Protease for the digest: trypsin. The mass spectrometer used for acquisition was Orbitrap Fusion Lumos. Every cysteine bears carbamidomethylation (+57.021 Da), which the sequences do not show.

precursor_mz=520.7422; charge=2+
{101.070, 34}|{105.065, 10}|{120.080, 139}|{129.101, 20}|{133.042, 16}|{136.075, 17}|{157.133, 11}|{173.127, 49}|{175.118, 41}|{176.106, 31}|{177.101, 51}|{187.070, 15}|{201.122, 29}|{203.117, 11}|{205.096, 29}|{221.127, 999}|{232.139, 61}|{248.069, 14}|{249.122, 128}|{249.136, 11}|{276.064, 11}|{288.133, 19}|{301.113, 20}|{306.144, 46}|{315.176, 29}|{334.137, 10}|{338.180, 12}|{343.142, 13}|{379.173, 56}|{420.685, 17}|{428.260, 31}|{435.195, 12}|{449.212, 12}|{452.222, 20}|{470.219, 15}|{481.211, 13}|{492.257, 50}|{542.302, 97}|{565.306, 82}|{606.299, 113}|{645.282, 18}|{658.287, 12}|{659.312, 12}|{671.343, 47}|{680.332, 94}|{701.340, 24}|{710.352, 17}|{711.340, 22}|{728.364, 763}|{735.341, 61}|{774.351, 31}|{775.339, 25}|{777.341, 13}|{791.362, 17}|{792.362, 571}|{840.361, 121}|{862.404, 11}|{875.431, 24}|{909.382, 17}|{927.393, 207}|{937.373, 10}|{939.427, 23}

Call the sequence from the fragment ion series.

The precursor m/z of 520.7422 at charge 2+ translates to a neutral mass of 1039.470 Da.

We read the y series from the C-terminus, starting from water plus a proton (19.018):
y1 175.118: +156.100 = R
y2 232.139: +57.021 = G
y3 379.173: +147.034 = M(+15.99)
y4 492.257: +113.084 = L/I
y5 606.299: +114.042 = N
y6 735.341: +129.042 = E
y7 792.362: +57.021 = G
y8 939.427: +147.065 = F
Subtract the last y ion from the whole peptide (MH+): 101.05 = T

Series: b; read from: N-terminus; start: a proton (1.007):
b2 249.122: +248.115 = possibly F + T
b3 306.144: +57.022 = G

The peptide TFGENLM[Oxidation]GR is the match, with a theoretical mass of 1039.476 Da. The ladders do not distinguish L from I.

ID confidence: very high
Explained peaks: immonium F 120.080 | y1 175.118 | internal FG-CO 177.101 | internal GE 187.070 | internal FG 205.096 | a2 221.127 | y2 232.139 | b2 249.122 | b3-H2O 288.133 | internal GEN 301.113 | b3 306.144 | y3-CH4SO 315.176 | internal FGE 334.137 | y3 379.173 | y4-CH4SO 428.260 | y8++ 470.219 | y4 492.257 | y5-CH4SO 542.302 | y5 606.299 | b6-NH3 645.282 | y6-CH4SO 671.343 | y7-CH4SO 728.364 | y6 735.341 | y7-H2O 774.351 | y7-NH3 775.339 | y7 792.362 | y8-CH4SO 875.431 | y8 939.427